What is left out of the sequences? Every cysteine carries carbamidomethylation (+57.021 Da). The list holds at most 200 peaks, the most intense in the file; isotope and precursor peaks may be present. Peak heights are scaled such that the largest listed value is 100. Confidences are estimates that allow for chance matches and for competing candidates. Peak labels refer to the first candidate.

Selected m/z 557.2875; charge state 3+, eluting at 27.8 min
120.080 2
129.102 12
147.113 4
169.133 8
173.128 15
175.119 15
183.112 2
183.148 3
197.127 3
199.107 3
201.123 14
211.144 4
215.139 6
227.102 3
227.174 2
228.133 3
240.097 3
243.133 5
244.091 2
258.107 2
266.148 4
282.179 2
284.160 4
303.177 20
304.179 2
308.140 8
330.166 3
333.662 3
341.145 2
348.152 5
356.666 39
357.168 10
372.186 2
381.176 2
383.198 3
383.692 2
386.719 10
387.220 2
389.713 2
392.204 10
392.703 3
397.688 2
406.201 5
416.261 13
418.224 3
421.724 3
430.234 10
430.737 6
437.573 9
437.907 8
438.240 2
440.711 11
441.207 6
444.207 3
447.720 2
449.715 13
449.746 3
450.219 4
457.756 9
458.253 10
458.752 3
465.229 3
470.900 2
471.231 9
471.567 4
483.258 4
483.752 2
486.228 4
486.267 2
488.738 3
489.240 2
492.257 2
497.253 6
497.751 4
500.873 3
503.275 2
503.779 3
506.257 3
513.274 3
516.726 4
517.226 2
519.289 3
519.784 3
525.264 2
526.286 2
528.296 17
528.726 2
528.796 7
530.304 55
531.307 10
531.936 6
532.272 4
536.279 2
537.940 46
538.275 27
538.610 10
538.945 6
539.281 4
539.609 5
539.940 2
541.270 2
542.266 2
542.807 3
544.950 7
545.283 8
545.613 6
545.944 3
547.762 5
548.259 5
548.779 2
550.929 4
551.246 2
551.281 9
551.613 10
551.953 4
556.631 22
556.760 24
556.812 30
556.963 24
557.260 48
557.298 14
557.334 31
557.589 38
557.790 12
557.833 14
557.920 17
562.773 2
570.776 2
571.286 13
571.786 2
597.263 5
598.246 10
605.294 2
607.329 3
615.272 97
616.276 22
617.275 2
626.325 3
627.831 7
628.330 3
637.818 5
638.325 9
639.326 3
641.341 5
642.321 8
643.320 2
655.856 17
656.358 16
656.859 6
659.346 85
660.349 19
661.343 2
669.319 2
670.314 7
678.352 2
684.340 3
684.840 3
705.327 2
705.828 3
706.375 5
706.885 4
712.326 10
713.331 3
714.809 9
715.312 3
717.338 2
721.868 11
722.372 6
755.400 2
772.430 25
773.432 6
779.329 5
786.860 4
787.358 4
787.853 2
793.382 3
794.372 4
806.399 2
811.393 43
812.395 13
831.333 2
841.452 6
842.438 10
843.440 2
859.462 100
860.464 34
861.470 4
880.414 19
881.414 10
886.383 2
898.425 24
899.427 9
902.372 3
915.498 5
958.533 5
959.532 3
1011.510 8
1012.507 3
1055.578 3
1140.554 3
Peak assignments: y1 +R (175.119), y2 +Q (303.177), y3 +I (416.261), y4 +N (530.304), y5 +E (659.346), y6 +L (772.430), y6^2 (386.719), y7 +S (859.462), y7^2 (430.234), y8 +V (958.533), y9 +P (1055.578), y9^2 (528.296), b3 +KNE (372.186), b4 +N (486.228), b5 +E (615.272), b5^2 (308.140), b6 +P (712.326), b6^2 (356.666), b7 +V (811.393), b7^2 (406.201), b8 +S (898.425), b8^2 (449.715), b9 +L (1011.510), b9^2 (506.257), b10 +E (1140.554), b10^2 (570.776), b12^2 +NI (684.340), y4-NH3 (513.274), y5-H2O (641.341), y5-NH3 (642.321), y6-NH3 (755.400), y7-H2O (841.452), y7-NH3 (842.438), y7-NH3^2 (421.724), y9-H2O^2 (519.289), y9-NH3^2 (519.784), b5-H2O (597.263), b5-NH3 (598.246), b6-NH3^2 (348.152), b7-H2O (793.382), b7-NH3 (794.372), b7-NH3^2 (397.688), b8-H2O (880.414), b8-H2O^2 (440.711), b8-NH3^2 (441.207), b9-H2O^2 (497.253), precursor-H2O^3 (551.281), precursor-NH3^3 (551.613), internal-PV-CO (169.133), internal-SL-CO (173.128), internal-SL-H2O (183.112), internal-PV (197.127), internal-EP-CO (199.107), internal-SL (201.123), internal-LE-CO (215.139), internal-EP (227.102), internal-NI (228.133), internal-LE (243.133), internal-NE (244.091), internal-PVS-H2O (266.148), internal-PVS (284.160), internal-SLE (330.166), internal-NEP (341.145), internal-SLEN (444.207), internal-PVSLE (526.286), y2 M+1 (304.179), b6^2 M+1 (357.168), y6^2 M+1 (387.220), y7^2 M+1 (430.737), b8^2 M+1 (450.219), b9-H2O^2 M+1 (497.751), y9^2 M+1 (528.796), y4 M+1 (531.307), b5 M+1 (616.276), b5 M+2 (617.275), y5-NH3 M+1 (643.320), y5 M+1 (660.349), b12^2 M+1 (684.840), b6 M+1 (713.331), y6 M+1 (773.432), b7 M+1 (812.395), y7-NH3 M+1 (843.440), y7 M+1 (860.464), y7 M+2 (861.470), b8-H2O M+1 (881.414), b8 M+1 (899.427), y8 M+1 (959.532), b9 M+1 (1012.507)
Matches:
  KNENEPVSLENIQR 99%
PTMs: none
Precursor mass error: -1.5 ppm
Precursor neutral mass: 1668.841 Da
Order not fixed by the main ion series: K1-E3

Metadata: Sample details: run type: standard. Fragmentation by HCD. These are synthetic peptides, not a digest.